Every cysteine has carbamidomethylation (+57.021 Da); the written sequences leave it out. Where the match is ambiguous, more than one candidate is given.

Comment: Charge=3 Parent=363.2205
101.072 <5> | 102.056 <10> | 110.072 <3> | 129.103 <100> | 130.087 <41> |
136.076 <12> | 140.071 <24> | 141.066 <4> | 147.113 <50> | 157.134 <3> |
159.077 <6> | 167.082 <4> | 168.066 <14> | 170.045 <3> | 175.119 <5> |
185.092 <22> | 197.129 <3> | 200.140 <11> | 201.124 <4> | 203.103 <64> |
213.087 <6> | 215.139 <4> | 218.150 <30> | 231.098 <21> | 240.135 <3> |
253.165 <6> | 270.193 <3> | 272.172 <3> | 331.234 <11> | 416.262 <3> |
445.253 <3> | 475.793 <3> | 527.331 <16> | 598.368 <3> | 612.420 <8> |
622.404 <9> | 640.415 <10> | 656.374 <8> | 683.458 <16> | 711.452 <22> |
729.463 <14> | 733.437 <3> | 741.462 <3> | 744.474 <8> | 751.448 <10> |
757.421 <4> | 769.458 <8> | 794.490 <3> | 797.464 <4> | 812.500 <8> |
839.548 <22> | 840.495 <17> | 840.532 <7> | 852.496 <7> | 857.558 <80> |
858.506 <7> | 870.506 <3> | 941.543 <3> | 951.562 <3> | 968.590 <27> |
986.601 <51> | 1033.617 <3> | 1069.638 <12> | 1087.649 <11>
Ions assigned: {"147.113": "y(1)+ +K", "218.150": "y(2)+ +A", "331.234": "y(3)+ +L", "744.474": "y(6)+ +REK", "857.558": "y(7)+ +I", "986.601": "y(8)+ +E", "231.098": "b(2)+ +TE", "757.421": "b(6)+", "870.506": "b(7)+ +L", "941.543": "b(8)+ +A", "129.103": "y(1)-H2O+", "130.087": "y(1)-NH3+", "200.140": "y(2)-H2O+", "201.124": "y(2)-NH3+", "839.548": "y(7)-H2O+", "840.532": "y(7)-NH3+", "968.590": "y(8)-H2O+", "213.087": "b(2)-H2O+", "852.496": "b(7)-H2O+", "203.103": "a(2)+", "1087.649": "p+", "270.193": "int. IR", "527.331": "int. IREK", "102.056": "Imm-E"}
Peptide call: TEIREKLAK
P(correct): 99%
Molecular formula: C47H86N14O15
Monoisotopic mass: 1086.6397 Da
Bonds covered: 6 of 8
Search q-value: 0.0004
Protein: Small ribosomal subunit protein eS24 (Rps24, P62849)
Position in protein: 38-46
Protein's organism: Mus musculus

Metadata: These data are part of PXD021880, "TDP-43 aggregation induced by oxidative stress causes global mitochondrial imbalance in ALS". Origin (species): Mus musculus. Protein cleavage by trypsin. Measurements were performed with Q Exactive HF as the instrument. Charge deconvolution was applied to those fragments whose charge was readable.